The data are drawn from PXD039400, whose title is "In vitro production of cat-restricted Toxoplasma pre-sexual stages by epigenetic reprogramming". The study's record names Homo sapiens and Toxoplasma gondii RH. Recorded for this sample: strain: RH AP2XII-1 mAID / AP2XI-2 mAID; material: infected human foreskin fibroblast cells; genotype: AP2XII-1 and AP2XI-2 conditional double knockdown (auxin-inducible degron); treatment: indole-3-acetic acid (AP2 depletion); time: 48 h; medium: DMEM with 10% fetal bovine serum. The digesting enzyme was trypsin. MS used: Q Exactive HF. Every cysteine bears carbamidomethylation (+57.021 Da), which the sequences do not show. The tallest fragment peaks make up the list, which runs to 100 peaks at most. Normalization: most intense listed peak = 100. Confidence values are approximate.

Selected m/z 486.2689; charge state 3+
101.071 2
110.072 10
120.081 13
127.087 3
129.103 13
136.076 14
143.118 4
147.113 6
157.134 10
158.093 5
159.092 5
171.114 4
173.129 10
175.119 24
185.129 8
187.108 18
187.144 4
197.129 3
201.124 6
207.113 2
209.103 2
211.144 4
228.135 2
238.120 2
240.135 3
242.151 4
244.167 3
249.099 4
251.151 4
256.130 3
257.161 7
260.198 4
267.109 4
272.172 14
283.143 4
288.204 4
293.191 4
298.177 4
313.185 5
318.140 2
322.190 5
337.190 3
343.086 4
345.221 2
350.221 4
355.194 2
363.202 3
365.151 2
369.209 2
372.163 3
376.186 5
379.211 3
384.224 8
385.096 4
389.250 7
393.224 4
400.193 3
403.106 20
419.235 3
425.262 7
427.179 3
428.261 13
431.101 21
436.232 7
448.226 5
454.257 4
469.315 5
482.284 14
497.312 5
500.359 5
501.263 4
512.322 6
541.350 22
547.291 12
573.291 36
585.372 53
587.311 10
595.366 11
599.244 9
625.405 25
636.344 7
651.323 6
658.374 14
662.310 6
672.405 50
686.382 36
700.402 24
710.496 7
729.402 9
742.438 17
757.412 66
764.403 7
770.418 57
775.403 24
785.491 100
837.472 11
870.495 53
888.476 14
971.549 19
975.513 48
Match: DVVATTLALHNFR (near certain, 99%)
Modifications: none
Molecular formula: C65H105N19O19
Precursor error: +1.0 ppm
Bonds covered: 8 of 12
Marked peaks:
- imm. H, 110.07
- imm. F, 120.08
- y1-NH3, 158.09
- y1, 175.12
- a2, 187.11
- y2, 322.19
- y6^2+, 379.21
- y3, 436.23
- y4, 573.29
- b6, 587.31
- y5, 686.38
- y6, 757.41
- y7, 870.50
- y8, 971.55
Apparently also in the isolation window: LAGLQSLLDDKER (3+, m/z 486.61): b2 185.13, b3 242.15, y5 662.31, y6 775.40, y7 888.48, y8 975.51